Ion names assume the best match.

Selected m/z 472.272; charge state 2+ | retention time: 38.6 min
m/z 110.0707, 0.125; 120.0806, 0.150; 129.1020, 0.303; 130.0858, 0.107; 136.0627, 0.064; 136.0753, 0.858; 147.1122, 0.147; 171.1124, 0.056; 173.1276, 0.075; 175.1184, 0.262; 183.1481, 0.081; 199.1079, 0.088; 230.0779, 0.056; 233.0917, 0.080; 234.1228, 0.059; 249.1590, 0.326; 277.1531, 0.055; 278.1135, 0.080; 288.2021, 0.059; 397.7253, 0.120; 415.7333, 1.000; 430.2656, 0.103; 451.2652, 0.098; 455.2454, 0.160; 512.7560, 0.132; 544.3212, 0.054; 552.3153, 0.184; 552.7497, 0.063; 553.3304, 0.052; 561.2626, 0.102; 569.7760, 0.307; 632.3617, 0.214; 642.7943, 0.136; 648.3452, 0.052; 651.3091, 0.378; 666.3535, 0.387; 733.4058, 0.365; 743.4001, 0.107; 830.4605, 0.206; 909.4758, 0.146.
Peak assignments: 415.7333 = y8^2, 733.4058 = y7, 129.1020 = y1-H2O, 632.3617 = y6, 830.4605 = y8, 147.1122 = y1, 130.0858 = y1-NH3, 430.2656 = y4, 183.1481 = a2
Suggested sequence: IPTTTPSVK, 90%

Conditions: Organism(s): Cricetulus griseus. Recorded for this sample: strain: CHO-K1 (monoclonal antibody producing); material: cells; medium: SFM-II; treatment: temperature shift to 31 °C. Digestion was done with trypsin. Spectra were recorded on Orbitrap Eclipse using HCD fragmentation.